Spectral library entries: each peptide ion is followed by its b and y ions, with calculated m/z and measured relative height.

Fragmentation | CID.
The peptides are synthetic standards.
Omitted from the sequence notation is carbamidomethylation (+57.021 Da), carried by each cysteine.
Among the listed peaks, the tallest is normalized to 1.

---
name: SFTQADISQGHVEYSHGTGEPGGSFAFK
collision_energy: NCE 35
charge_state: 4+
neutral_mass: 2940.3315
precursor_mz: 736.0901
mz_array: [235.108,294.181,300.163,336.155,357.184,365.218,405.711,431.207,460.218,464.214,470.232,498.743,512.287,514.572,535.251,549.267,577.777,586.770,590.609,596.604,599.319,615.611,636.295,636.304,646.307,649.294,650.278,655.303,656.340,689.823,700.826,711.315,713.362,743.666,763.362,764.694,781.681,782.357,803.036,810.414,810.691,825.873,826.716,835.876,850.394,859.714,869.402,883.393,885.410,894.403,903.084,922.914,932.416,939.457,953.940,973.437,978.453,982.450,996.479,1001.948,1035.474,1066.469,1089.996,1097.526,1114.996,1143.506,1146.538,1154.548,1172.533,1204.051,1215.533,1239.570,1291.607,1303.599,1324.586]
intensity_array: [0.024,0.003,0.003,0.017,0.001,0.002,0.043,0.001,0.003,0.007,0.003,0.002,0.005,0.003,0.016,0.003,0.021,0.004,0.014,0.002,0.003,0.013,0.011,0.011,0.008,0.012,0.016,0.025,0.012,0.009,0.028,0.013,0.021,0.002,0.011,0.112,0.003,0.001,0.295,0.093,0.093,0.004,0.571,0.027,0.006,0.003,0.270,0.004,0.024,0.005,1.000,0.001,0.006,0.006,0.003,0.054,0.004,0.017,0.014,0.004,0.001,0.020,0.012,0.005,0.001,0.001,0.009,0.010,0.001,0.005,0.001,0.011,0.001,0.001,0.002]
ion: ["b2","y2","y5++","b3","y7++","y3","y8++","y13+++","y14+++","b4","y9++","y10++","y4","y15+++","b5","y11++","y12++","b11++","y17+++","b16+++","y5","b17+++","y18+++","b12++","y13++","b18+++","b6","y19+++","y6","y14++","b13++","b20+++","y7","b21+++","b7","y22+++","b23+++","b14++","y23+++","y8","b24+++","b15++","y24+++","y16++","b8","b25+++","y25+++","b26+++","y17++","b16++","y26+++","b17++","b27+++","y9","y18++","b18++","b9","y19++","y10","b19++","b10","b20++","y21++","y11","b21++","b22++","y22++","y12","b11","y23++","b24++","y24++","y13","y25++","b26++"]

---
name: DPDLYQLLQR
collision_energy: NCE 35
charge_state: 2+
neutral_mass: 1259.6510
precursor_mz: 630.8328
mz_array: [213.087,303.178,328.114,329.206,410.737,416.262,441.198,467.279,524.793,529.346,573.319,604.261,657.404,732.320,820.468,845.404,933.552,958.488,1048.579,1086.547]
intensity_array: [0.057,0.245,0.415,0.052,0.021,0.311,0.396,0.004,0.027,0.310,0.076,0.352,0.519,0.187,1.000,0.257,0.132,0.289,0.066,0.137]
ion: ["b2","y2","b3","y5++","y6++","y3","b4","y7++","y8++","y4","y9++","b5","y5","b6","y6","b7","y7","b8","y8","b9"]

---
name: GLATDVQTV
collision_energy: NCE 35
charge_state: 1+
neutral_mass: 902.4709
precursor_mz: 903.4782
mz_array: [343.198,347.193,446.261,458.225,557.293,561.288,662.336,685.352,733.373,786.399,846.457]
intensity_array: [0.021,0.069,0.034,0.053,0.501,0.032,0.116,0.541,0.101,1.000,0.003]
ion: ["b4","y3","y4","b5","b6","y5","y6","b7","y7","b8","y8"]

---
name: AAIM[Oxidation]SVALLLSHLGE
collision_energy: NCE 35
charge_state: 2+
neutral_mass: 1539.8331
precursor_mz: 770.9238
mz_array: [256.166,318.166,384.716,403.201,441.258,455.225,490.233,526.311,542.257,589.301,612.344,643.345,655.341,660.339,668.886,697.397,699.887,735.405,773.423,881.509,886.507,952.546,999.591,1051.615,1086.623,1138.647,1223.682,1285.682,1336.766,1393.787,1398.766]
intensity_array: [0.023,0.049,0.005,0.108,0.006,0.161,0.060,0.054,0.397,0.193,0.236,0.174,0.628,0.150,0.085,0.340,0.347,0.055,0.011,0.350,0.278,1.000,0.231,0.170,0.081,0.295,0.101,0.097,0.029,0.013,0.012]
ion: ["b3","y3","y7++","b4","y8++","y4","b5","y10++","y5","b6","b12++","y12++","y6","b7","b13++","b14++","y13++","y14++","b8","y8","b9","y9","b10","y10","b11","y11","b12","y12","b13","b14","y13"]

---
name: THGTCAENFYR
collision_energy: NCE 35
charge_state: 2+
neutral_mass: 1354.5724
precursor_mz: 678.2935
mz_array: [239.114,279.110,296.135,338.182,379.150,397.183,400.190,436.172,480.206,485.251,509.706,557.214,559.240,591.238,599.294,627.770,628.251,728.336,757.293,799.373,871.336,959.404,1018.405,1060.452,1117.473,1181.468,1254.532]
intensity_array: [0.237,0.001,0.040,0.027,0.008,0.039,0.003,0.002,0.002,0.029,0.002,0.028,0.009,0.004,0.085,0.278,0.278,0.056,0.051,0.092,0.022,0.131,0.042,0.119,1.000,0.032,0.001]
ion: ["b2","b5++","b3","y2","b7++","b4","y6++","b8++","y7++","y3","b9++","b5","y9++","b10++","y4","y10++","b6","y5","b7","y6","b8","y7","b9","y8","y9","b10","y10"]

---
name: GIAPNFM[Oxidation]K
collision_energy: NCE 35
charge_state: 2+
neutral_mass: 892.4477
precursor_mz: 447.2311
mz_array: [147.113,171.113,242.150,278.133,294.148,326.660,339.203,362.178,441.217,453.246,555.260,600.314,652.312,723.349,747.349]
intensity_array: [0.013,0.287,0.390,0.001,0.007,0.175,0.006,0.773,0.011,0.001,0.012,0.006,1.000,0.660,0.033]
ion: ["y1","b2","b3","y4++","y2","y5++","b4","y6++","y3","b5","y4","b6","y5","y6","b7"]

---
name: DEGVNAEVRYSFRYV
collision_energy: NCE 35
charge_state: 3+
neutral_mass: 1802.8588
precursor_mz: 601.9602
mz_array: [219.129,245.077,281.150,302.098,336.179,401.167,437.251,495.761,515.210,545.296,567.265,584.319,586.247,609.817,645.336,671.351,684.315,702.357,715.289,751.891,762.365,780.402,814.358,834.414,843.897,844.923,970.459,990.516,1089.584,1220.554]
intensity_array: [0.005,0.090,0.006,0.059,0.007,0.054,0.011,0.063,0.046,0.113,0.054,0.260,0.043,0.051,0.097,0.016,0.019,0.629,0.049,0.083,0.019,1.000,0.016,0.040,0.113,0.067,0.007,0.011,0.004,0.001]
ion: ["y3++","b2","y2","b3","y5++","b4","y3","y7++","b5","y8++","b10++","y4","b6","y9++","y10++","y5","b12++","y11++","b7","y12++","b13++","y13++","b8","y6","b14++","y14++","b9","y7","y8","b11"]

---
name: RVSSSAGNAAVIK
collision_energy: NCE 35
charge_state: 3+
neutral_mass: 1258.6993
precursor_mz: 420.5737
mz_array: [147.113,172.108,180.136,215.655,251.173,256.177,259.140,260.197,294.659,308.195,323.169,336.706,343.209,359.265,372.224,380.191,415.709,415.740,430.241,430.302,451.228,459.256,501.340,517.273,552.306,557.304,588.310,615.382,645.331,672.404,743.441,759.374,830.411,830.473,901.449,917.505,1000.517]
intensity_array: [0.032,0.015,0.004,0.003,0.001,0.004,0.005,0.036,0.067,0.032,0.074,0.082,0.009,0.028,0.081,0.049,0.009,0.009,0.087,0.087,0.043,0.016,0.162,0.078,1.000,0.093,0.076,0.075,0.026,0.127,0.013,0.005,0.001,0.001,0.003,0.001,0.007]
ion: ["y1","b3++","y3++","y4++","y5++","b2","b5++","y2","b6++","y6++","b7++","y7++","b3","y3","y8++","b8++","b9++","y9++","b4","y4","b10++","y10++","y5","b5","y12++","b12++","b6","y6","b7","y7","y8","b8","b9","y9","b10","y10","b11"]

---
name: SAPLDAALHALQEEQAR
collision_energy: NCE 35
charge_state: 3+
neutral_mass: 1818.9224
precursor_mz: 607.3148
mz_array: [175.119,246.156,252.132,256.129,316.654,369.213,374.215,380.683,437.225,438.732,472.743,474.251,484.240,503.257,530.793,541.273,594.822,597.815,626.314,632.300,633.333,659.344,668.852,723.865,726.365,739.398,760.358,782.908,787.894,823.413,831.434,873.442,876.457,944.480,947.495,1060.579,1081.538,1188.637,1317.680]
intensity_array: [0.005,0.019,0.001,0.005,0.005,0.009,0.049,0.035,0.012,0.024,0.013,0.052,0.009,0.052,0.085,0.041,0.091,0.033,0.008,0.117,0.066,0.079,0.067,0.054,0.162,0.014,0.163,0.092,0.082,0.093,1.000,0.007,0.009,0.011,0.059,0.032,0.001,0.006,0.001]
ion: ["y1","y2","y4++","b3","y5++","b4","y3","y6++","y7++","b9++","y8++","b10++","b5","y4","b11++","y9++","b12++","y10++","b7","y5","y11++","b13++","y12++","b14++","y13++","b8","y6","y14++","b15++","b16++","y15++","y7","b9","y8","b10","b11","y9","b12","b13"]

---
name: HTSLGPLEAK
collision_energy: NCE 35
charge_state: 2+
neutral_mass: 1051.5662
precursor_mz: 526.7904
mz_array: [218.150,239.114,248.629,279.168,297.156,326.146,347.193,353.698,418.219,439.230,453.738,458.261,460.277,496.251,557.329,593.304,614.351,706.388,727.435,814.467,835.431,906.468,915.515]
intensity_array: [0.373,0.391,0.001,0.002,0.017,0.027,0.030,0.023,0.029,0.078,0.021,0.008,0.009,0.333,0.066,0.004,0.217,0.051,0.148,1.000,0.428,0.133,0.473]
ion: ["y2","b2","b5++","y5++","b6++","b3","y3","b7++","b8++","b4","b9++","y9++","y4","b5","y5","b6","y6","b7","y7","y8","b8","b9","y9"]

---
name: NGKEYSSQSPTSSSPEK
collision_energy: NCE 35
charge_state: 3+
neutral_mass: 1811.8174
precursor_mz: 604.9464
mz_array: [187.108,215.108,274.140,276.155,300.167,340.156,368.180,373.208,383.672,416.706,447.701,460.222,460.240,491.217,524.251,539.744,547.272,567.767,590.267,592.273,611.283,633.784,634.304,677.299,679.305,720.815,735.352,757.336,766.337,769.342,821.384,832.405,849.894,894.395,919.437,981.427,1047.495,1078.480,1134.527,1440.624]
intensity_array: [0.006,0.005,0.063,0.233,0.025,0.077,0.028,0.172,0.073,1.000,0.268,0.516,0.516,0.692,0.177,0.149,0.428,0.069,0.136,0.103,0.020,0.047,0.177,0.074,0.166,0.116,0.104,0.053,0.372,0.051,0.062,0.716,0.037,0.191,0.266,0.392,0.026,0.030,0.008,0.004]
ion: ["y3++","b4++","y5++","y2","b3","b6++","y7++","y3","b7++","y8++","b8++","y9++","y4","b9++","y10++","b10++","y5","y11++","b11++","b5","y12++","b12++","y6","b13++","b6","b14++","y7","y14++","b7","b15++","y15++","y8","y16++","b8","y9","b9","y10","b10","y11","b14"]